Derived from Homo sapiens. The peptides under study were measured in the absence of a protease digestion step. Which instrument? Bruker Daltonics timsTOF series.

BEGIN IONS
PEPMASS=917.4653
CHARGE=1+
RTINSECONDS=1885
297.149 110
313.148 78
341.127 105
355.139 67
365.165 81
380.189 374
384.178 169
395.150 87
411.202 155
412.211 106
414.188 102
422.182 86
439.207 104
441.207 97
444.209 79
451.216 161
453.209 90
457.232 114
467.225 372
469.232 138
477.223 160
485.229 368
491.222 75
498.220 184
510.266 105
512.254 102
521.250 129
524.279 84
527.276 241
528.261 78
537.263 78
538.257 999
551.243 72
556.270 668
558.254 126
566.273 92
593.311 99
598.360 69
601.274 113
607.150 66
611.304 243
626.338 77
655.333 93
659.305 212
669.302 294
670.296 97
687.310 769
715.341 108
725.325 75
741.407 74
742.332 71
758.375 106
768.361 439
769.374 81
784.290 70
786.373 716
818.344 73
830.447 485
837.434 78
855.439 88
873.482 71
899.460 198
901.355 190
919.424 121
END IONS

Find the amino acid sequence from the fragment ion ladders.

Given a precursor m/z of 917.4653 and a charge of 1+, the neutral mass equals 916.458 Da.

For the b series, read from the N-terminus and start from a proton (1.007):
b? 313.148: +312.141 = an unassigned stretch
b? 384.178: +71.030 = A
b? 485.229: +101.051 = T
b? 556.270: +71.041 = A
b? 687.310: +131.040 = M
b? 786.373: +99.063 = V
Mass difference, last b ion to MH+ minus H2O: 113.08 = L/I

That gives {312.141}ATAMVL; these steps do not settle the rest. Mass does not tell L from I, so L stands for either.

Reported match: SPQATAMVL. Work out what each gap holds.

- SPQ: calculated 312.143, observed 312.141
The whole peptide comes to 916.469 Da, against 916.458 measured.

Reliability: confident
Peak identities: y8 (830.447) | b3 (313.148) | b4 (384.178) | b5 (485.229) | b6 (556.270) | b7 (687.310) | b8 (786.373) | b5-H2O (467.225) | b6-H2O (538.257) | b7-H2O (669.302) | b7-NH3 (670.296) | b8-H2O (768.361) | a5 (457.232) | a7 (659.305) | a8 (758.375) | precursor-H2O (899.460) | internal-PQA (297.149) | internal-PQATA (469.232) | b8-H2O isotope (769.374)